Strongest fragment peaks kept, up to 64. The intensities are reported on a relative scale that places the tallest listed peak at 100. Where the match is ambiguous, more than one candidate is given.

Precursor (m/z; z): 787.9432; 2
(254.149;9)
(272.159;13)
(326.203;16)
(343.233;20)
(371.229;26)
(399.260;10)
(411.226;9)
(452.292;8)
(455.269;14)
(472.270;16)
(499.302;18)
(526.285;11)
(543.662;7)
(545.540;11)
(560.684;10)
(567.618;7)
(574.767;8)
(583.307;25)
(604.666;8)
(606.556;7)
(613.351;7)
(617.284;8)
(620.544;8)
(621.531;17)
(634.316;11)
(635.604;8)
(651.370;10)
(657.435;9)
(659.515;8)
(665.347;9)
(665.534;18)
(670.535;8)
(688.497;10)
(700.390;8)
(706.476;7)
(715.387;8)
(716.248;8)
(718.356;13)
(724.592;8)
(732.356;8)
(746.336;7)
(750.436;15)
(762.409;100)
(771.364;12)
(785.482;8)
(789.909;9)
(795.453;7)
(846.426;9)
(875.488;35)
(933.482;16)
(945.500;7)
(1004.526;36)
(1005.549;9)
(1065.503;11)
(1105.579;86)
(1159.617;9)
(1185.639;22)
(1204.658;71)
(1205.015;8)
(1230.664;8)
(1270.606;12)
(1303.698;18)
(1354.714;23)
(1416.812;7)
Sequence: ASIVVTEIPYQLNK
ID confidence: 99%
Calculated monoisotopic mass: 1573.8716 Da | Precursor error: +0.2 ppm | Explained intensity: 47% | Bond coverage: 8 of 13 | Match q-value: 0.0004 | Stretches of unproven order: A1-S2, Y10-K14
Fragment ions: y(5) at 665.347; y(6) at 762.409; y(7) at 875.488; y(8) at 1004.526; y(9) at 1105.579; y(10) at 1204.658; y(11) at 1303.698; y(12) at 1416.812; b(3) at 272.159; b(4) at 371.229; b(7) at 700.390; b(3)-H2O at 254.149; b(5)-H2O at 452.292; b(8)-H2O at 795.453; a(4) at 343.233; internal-SIVV at 399.260

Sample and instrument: Digestion was done with trypsin. Note that the instrument was timsTOF Pro.